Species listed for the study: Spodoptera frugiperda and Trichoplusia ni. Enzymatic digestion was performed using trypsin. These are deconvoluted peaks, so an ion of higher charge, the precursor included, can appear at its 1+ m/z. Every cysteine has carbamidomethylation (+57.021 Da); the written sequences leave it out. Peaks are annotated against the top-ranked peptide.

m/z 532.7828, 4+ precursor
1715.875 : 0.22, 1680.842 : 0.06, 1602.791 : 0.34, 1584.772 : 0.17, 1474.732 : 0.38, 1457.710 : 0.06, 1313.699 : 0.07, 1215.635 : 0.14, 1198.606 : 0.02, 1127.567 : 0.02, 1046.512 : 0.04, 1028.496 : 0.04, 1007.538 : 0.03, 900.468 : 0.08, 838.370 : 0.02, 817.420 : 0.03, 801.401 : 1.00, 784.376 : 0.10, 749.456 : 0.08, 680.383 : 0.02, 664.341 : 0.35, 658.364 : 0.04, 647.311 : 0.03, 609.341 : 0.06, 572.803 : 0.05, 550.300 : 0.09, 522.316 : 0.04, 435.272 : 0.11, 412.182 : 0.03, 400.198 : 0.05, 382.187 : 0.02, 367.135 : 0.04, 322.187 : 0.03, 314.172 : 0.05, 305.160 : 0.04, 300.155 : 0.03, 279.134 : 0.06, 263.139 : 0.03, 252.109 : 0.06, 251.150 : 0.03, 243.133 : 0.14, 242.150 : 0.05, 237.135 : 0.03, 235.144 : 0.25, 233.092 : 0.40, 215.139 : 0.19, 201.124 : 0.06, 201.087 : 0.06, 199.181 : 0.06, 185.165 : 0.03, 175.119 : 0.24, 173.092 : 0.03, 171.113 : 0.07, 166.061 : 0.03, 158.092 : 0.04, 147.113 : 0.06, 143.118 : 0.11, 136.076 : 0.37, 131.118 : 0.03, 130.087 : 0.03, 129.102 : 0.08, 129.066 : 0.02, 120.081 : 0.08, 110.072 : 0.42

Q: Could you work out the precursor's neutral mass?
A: 2127.102 Da, i.e. (m/z − 1.00728) × 4.

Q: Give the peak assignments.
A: [(110.072, "imm H"), (158.092, "y1-NH3"), (175.119, "y1"), (215.139, "a2"), (243.133, "b2"), (300.155, "int EAV"), (314.172, "b3"), (522.316, "y4"), (572.803, "y9++"), (749.456, "y6"), (1007.538, "y8"), (1127.567, "y9-NH3"), (1198.606, "y10-NH3"), (1215.635, "y10"), (1457.710, "y12-NH3"), (1474.732, "y12"), (1584.772, "y13-H2O"), (1602.791, "y13"), (1715.875, "y14")]

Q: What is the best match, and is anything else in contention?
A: IEAVLQCVAHEEARPHIR
Posterior probability: 99%
Close rivals: none

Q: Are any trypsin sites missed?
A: Zero.

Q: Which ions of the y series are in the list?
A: y1, y4, y6, y8, y9, y10, y12, y13 and y14.

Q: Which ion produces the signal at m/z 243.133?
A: Ion b2 is the peak at m/z 243.133: the first 2 residues (IE), charge 1+.